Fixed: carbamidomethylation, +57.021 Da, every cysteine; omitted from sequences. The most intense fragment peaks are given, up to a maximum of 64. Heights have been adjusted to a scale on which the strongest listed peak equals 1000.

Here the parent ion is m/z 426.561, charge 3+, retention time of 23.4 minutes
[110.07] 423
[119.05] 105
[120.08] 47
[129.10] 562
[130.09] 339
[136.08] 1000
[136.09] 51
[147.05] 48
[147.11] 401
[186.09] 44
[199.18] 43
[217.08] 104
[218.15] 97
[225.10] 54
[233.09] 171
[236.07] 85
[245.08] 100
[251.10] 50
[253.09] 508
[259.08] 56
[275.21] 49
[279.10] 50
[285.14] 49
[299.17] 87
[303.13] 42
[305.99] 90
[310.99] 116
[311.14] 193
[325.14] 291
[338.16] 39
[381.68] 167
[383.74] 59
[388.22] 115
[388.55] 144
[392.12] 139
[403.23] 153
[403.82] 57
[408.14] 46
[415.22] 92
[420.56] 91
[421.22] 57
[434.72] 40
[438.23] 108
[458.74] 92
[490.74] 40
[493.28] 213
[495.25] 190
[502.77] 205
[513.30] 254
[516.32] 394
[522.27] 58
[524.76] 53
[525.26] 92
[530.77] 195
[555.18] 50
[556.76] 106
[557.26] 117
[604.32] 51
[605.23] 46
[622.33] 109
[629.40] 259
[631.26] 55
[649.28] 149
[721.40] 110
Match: DHGTTHLINAAK (99%)
Mods: none | Theoretical neutral mass: 1276.6524 Da | Bond coverage: 9 of 11 | Order taken from the database: G3-T5
Ion assignments:
- y1-H2O, 129.10
- b2, 253.09
- imm. H, 110.07
- y1, 147.11
- y5, 516.32
- y1-NH3, 130.09
- b6 2+, 325.14
- y6, 629.40
- y10 2+, 513.30
- b10 2+, 530.77
- b9 2+, 495.25
- b7 2+, 381.68
- y4, 403.23
- b6, 649.28
- y11 3+ isotope, 388.55
- y11 3+, 388.22
- b8 2+, 438.23
- y2, 218.15
- prec-H2O 3+, 420.56
- internal INA, 299.17
- y7 2+, 383.74
- b6-H2O, 631.26
- a2, 225.10
- internal NA, 186.09

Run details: In terms of species, the sample is from Homo sapiens. Which fragmentation method? HCD.